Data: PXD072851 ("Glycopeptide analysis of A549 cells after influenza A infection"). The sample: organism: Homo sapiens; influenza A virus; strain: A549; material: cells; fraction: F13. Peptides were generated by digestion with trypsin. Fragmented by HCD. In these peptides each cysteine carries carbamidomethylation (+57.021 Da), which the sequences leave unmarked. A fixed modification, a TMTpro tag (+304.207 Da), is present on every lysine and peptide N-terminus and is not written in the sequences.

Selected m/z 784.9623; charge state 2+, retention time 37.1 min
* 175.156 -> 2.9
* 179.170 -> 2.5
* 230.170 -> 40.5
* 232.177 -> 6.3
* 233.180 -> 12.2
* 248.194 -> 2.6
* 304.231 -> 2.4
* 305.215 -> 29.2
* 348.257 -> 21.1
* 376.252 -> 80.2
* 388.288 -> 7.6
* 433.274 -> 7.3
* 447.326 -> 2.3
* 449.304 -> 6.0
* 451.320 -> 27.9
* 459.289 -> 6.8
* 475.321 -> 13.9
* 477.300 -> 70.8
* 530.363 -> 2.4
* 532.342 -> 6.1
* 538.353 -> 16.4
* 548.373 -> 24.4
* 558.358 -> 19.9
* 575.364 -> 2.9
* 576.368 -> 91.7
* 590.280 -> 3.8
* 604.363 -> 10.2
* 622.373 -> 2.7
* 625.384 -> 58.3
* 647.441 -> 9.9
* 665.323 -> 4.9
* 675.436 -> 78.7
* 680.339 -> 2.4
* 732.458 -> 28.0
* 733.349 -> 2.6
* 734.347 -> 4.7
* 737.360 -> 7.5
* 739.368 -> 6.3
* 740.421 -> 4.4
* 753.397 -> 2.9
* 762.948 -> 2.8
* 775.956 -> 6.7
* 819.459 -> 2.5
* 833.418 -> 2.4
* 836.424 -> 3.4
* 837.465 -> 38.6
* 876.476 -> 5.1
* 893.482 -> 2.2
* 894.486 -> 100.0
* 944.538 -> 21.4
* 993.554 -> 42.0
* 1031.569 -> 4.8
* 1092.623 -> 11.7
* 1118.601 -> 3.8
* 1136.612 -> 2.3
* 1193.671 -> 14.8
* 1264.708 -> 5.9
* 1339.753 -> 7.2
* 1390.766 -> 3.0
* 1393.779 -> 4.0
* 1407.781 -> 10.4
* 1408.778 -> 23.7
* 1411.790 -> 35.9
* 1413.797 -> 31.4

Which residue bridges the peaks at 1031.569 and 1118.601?
It works out to 87.032, which fits serine (S) (residue mass 87.032).

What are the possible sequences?
ATVVGPDSSK
P(correct): 99%

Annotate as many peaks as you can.
y6 at 894.486, b3 at 576.368, b1 at 376.252, b4 at 675.436, b2 at 477.300, y3 at 625.384, y7 at 993.554, y5 at 837.465, intact tag at 305.215, b5 at 732.458, y1 at 451.320, a3 at 548.373, b7 at 944.538, a1 at 348.257, b3-18 at 558.358, y2 at 538.353, y9 at 1193.671, y8 at 1092.623, a4 at 647.441, b2-18 at 459.289, p-18^2 at 775.956, a2 at 449.304, y6-18 at 876.476, b8 at 1031.569, b9 at 1118.601, y5-18 at 819.459